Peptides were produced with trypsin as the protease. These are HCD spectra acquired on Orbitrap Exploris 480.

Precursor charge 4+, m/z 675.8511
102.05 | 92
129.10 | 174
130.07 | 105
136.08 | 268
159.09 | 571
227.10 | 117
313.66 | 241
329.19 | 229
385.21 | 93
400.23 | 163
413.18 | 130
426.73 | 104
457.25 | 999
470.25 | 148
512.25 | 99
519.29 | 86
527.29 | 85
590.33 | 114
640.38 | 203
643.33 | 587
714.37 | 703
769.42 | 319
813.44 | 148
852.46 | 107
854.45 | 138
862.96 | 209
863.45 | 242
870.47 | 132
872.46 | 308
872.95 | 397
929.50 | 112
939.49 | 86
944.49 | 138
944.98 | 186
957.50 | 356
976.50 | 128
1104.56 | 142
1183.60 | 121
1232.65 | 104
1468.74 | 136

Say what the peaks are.
400.23 → y4
457.25 → y5 +G
643.33 → y6 +W
714.37 → y7 +A
813.44 → y8 +V
976.50 → y9 +Y
1104.56 → y10 +Q
1232.65 → y11 +K
872.46 → y15^2
329.19 → b3 +ATR
527.29 → b5 +PT
640.38 → b6 +L
769.42 → b7 +E
385.21 → b7^2
870.47 → b8 +T
957.50 → b9 +S
1183.60 → b11 +PE
1468.74 → b13 +WV
862.96 → b15^2 +KQ
944.49 → b16^2 +Y
313.66 → y6-17^2
863.45 → y15-18^2
852.46 → b8-18
426.73 → b8-18^2
939.49 → b9-18
470.25 → b9-18^2
929.50 → a9
227.10 → PE internal
413.18 → PEW internal
512.25 → PEWV internal
519.29 → VKQY internal
102.05 → imm E
136.08 → imm Y
159.09 → imm W
872.95 → y15^2+i
944.98 → b16^2+i

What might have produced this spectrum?
ATRPTLETSPEWVKQYVAWGAGPR (high)